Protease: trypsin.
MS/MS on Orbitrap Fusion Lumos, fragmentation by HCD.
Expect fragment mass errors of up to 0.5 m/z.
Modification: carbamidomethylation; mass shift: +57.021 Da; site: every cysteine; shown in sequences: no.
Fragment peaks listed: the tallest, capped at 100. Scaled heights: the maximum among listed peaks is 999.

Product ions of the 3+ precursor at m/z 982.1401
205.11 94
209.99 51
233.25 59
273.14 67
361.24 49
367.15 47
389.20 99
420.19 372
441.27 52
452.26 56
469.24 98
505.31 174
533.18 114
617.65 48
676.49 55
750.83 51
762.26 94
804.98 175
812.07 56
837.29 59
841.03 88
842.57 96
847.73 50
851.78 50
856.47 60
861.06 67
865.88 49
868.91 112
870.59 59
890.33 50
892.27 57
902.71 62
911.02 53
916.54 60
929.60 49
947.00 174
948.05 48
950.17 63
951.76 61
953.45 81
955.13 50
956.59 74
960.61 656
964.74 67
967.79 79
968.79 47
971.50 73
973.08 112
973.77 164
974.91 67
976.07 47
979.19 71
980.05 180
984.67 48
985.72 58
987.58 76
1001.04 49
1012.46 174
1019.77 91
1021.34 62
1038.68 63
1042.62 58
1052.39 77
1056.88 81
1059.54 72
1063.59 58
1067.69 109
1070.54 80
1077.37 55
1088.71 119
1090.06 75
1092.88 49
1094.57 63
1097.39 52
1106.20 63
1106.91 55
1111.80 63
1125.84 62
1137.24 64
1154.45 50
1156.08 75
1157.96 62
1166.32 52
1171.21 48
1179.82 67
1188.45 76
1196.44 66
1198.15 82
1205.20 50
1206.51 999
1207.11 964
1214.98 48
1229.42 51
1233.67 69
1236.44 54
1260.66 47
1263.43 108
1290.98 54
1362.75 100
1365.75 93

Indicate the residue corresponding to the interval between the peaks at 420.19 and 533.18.
The two peaks differ by 112.99; this matches leucine or isoleucine (L/I), residue mass 113.08.

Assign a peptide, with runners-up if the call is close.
{"SQGM[Oxidation]IPYQMGVNFLESQAGKTGFGQPR": "99%"}

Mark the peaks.
762.26: y7, 890.33: y8, 1233.67: y12, 1362.75: y13, 812.07: y15²⁺, 868.91: y16²⁺, 947.00: y18²⁺, 1012.46: y19²⁺, 1206.51: y22²⁺, 804.98: y22³⁺, 1263.43: y23²⁺, 842.57: y23³⁺, 953.45: y26³⁺, 273.14: b3, 420.19: b4, 533.18: b5, 1052.39: b9, 1171.21: b22²⁺, 1067.69: y20-H2O²⁺, 505.31: a5

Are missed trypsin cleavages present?
Uncut after K20; total 1.

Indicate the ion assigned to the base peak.
Ion y22²⁺ is the peak at m/z 1206.51: the last 22 residues (PYQMGVNFLESQAGKTGFGQPR), charge 2+.